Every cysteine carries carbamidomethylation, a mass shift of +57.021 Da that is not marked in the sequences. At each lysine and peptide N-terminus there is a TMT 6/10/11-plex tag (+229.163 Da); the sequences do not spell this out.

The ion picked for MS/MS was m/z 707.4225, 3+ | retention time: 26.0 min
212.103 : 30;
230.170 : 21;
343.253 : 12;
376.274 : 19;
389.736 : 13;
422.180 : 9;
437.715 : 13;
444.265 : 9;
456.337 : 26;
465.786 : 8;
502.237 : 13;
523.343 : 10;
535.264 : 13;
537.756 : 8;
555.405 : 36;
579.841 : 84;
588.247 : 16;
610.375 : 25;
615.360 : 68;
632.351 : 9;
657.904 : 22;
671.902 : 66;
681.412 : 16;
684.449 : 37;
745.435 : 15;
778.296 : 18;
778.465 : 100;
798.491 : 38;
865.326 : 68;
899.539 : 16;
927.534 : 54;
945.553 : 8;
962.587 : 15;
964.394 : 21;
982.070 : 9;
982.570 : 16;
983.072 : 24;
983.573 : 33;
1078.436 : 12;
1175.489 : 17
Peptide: VDKELDALPASFK [99%]
Elemental formula: C89[13C]12H165N18[15N]3O27 | Calculated monoisotopic mass: 2119.2497 Da | Share of listed intensity explained: 44% | Bond coverage: 9 of 12 | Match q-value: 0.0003 | Protein match: amidase (CTHT_0059210, G0SD75) | Position in protein: 485-497 | Protein's organism: Chaetomium thermophilum | Observed mass: 2119.246 Da | Order taken from the database: V1-D2, K3-E4, L5-D6
Fragment annotation: 778.47 is y5; 579.84 is b6^2; 615.36 is b7^2; 671.90 is b8^2; 610.38 is y3; 230.17 is intact tag; 376.27 is y1; 681.41 is y4; 962.59 is y7; 389.74 is y5^2; 523.34 is y2; 444.27 is b2; 465.79 is b4^2; 945.55 is y7-17

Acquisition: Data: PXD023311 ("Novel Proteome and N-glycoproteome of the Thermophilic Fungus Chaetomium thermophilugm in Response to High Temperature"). Origin (species): Thermochaetoides thermophila. Sample details: strain: CGMCC 3.17990; material: mycelium; medium: CCM medium; time: 3 days growth; temperature: 30, 50 and 55 °C mixed in one TMT set; fraction: 6. The proteins underwent trypsin digestion. Measured on Q Exactive Plus (HCD).